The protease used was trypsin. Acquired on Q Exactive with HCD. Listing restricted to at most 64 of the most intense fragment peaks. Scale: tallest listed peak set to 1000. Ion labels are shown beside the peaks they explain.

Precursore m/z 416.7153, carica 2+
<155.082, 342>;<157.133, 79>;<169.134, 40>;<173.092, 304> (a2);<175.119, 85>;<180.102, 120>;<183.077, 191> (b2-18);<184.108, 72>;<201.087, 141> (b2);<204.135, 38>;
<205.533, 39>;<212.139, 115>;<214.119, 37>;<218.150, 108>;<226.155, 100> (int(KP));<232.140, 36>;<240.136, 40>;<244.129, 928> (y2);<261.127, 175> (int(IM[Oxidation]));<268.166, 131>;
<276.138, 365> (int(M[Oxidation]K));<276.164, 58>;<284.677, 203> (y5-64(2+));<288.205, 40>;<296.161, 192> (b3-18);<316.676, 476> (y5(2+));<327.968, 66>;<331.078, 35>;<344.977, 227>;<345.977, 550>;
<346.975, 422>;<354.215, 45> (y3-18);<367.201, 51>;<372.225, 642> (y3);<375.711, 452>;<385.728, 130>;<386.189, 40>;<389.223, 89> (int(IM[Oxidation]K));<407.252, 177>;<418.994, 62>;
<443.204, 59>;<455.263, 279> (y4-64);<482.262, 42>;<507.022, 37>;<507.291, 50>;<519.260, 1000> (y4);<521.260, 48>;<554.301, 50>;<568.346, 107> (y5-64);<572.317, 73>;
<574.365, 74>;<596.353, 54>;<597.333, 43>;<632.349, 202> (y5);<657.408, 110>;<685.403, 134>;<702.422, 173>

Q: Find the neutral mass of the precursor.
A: 831.416 Da. Working: subtract the proton mass 1.00728 from the m/z, then multiply by 2.

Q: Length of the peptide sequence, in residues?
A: It has 7 residues.

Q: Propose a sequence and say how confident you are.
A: EAIM[Oxidation]KPQ, 95%

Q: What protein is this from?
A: Cytochrome c552 (cycB1, O66981), residues 137 to 143; number of other genes with the same peptide: 1.

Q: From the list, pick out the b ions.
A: b2.

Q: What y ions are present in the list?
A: y2, y3, y4 and y5.